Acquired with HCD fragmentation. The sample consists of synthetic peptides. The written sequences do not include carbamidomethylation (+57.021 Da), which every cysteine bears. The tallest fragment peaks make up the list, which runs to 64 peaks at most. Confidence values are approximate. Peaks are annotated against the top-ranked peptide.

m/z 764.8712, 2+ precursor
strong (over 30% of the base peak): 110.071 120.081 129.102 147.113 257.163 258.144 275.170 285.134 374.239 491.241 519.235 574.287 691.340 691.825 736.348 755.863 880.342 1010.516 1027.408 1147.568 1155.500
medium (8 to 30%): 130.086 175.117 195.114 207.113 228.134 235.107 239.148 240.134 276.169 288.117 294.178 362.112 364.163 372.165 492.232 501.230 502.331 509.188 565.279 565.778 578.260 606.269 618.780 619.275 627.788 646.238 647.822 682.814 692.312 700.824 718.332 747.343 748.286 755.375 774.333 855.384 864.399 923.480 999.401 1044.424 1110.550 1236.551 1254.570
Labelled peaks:
- 147.113: y(1)
- 275.170: y(2)
- 374.239: y(3)
- 502.331: y(4)
- 923.480: y(7)
- 1010.516: y(8)
- 1147.568: y(9)
- 574.287: y(9)^2
- 647.822: y(10)^2
- 691.340: y(11)^2
- 235.107: b(2)
- 519.235: b(4)
- 606.269: b(5)
- 880.342: b(7)
- 1027.408: b(8)
- 1155.500: b(9)
- 578.260: b(9)^2
- 1254.570: b(10)
- 627.788: b(10)^2
- 691.825: b(11)^2
- 129.102: y(1)-H2O
- 130.086: y(1)-NH3
- 257.163: y(2)-H2O
- 258.144: y(2)-NH3
- 565.279: y(9)-H2O^2
- 565.778: y(9)-NH3^2
- 364.163: b(3)-H2O
- 501.230: b(4)-H2O
- 748.286: b(6)-H2O
- 1236.551: b(10)-H2O
- 618.780: b(10)-H2O^2
- 619.275: b(10)-NH3^2
- 682.814: b(11)-H2O^2
- 207.113: a(2)
- 491.241: a(4)
- 755.863: parent-H2O^2
- 228.134: internal VQ
- 276.169: internal FK
- 285.134: internal FH
- 362.112: internal SCN
- 372.165: internal SFH
- 110.071: immonium H
- 120.081: immonium F
Likeliest peptide: FSFHSCNFKVQK - firm, 99%
Chemical formula: C70H101N19O18S; Calculated monoisotopic mass: 1527.7293 Da; Error: -0.9 ppm; Share of listed intensity explained: 80%; Bonds covered: 10 of 11; Residues whose order the peaks leave open: C6-N7